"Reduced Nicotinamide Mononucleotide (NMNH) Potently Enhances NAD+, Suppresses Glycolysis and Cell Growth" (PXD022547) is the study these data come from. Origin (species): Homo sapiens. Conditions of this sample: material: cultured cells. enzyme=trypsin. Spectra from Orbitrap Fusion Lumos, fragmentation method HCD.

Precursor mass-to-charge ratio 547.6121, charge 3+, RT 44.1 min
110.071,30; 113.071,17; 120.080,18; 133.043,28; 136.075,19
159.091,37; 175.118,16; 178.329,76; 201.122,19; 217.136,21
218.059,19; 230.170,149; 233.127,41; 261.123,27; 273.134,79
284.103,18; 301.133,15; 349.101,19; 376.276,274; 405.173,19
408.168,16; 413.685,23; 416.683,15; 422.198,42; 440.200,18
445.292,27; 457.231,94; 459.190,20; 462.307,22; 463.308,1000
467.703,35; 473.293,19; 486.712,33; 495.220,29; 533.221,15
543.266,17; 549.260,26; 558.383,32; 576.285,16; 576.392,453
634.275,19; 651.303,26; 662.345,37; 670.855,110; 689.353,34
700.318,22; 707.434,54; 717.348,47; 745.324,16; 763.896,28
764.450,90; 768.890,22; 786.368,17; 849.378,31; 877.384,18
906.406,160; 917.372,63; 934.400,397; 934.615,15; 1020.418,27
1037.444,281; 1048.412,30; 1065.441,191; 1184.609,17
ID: NWRPYC[+57.0215]GMLSK[+229.1629] 99%
Formula: C70[13C]4H114N19[15N]O18S2 | Monoisotopic mass: 1639.8166 Da | Matched intensity: 87% | Bonds covered: 9 of 10 | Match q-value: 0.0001 | Organism: Homo sapiens | Measured neutral mass: 1639.814 Da
Interpreted peaks: {"133.043": "C(cam) immonium", "136.075": "Y immonium", "159.091": "W immonium", "201.122": "int LS", "218.059": "int C[+57.0215]G", "230.170": "tag ion", "233.127": "int PY-CO", "261.123": "int PY", "273.134": "a2", "284.103": "b2-NH3", "301.133": "b2", "349.101": "int C[+57.0215]GM", "376.276": "y1", "440.200": "b3-NH3", "457.231": "b3", "459.190": "b7-NH3²⁺", "463.308": "y2", "467.703": "b7²⁺", "533.221": "b8²⁺", "558.383": "y3-H2O", "576.392": "y3", "662.345": "y9-NH3²⁺", "670.855": "y9²⁺", "689.353": "a5", "700.318": "b5-NH3", "707.434": "y4", "717.348": "b5", "763.896": "y10²⁺", "764.450": "y5", "849.378": "a6", "877.384": "b6", "906.406": "a7", "917.372": "b7-NH3", "934.400": "b7", "1037.444": "a8", "1048.412": "b8-NH3", "1065.441": "b8", "1184.609": "y8"}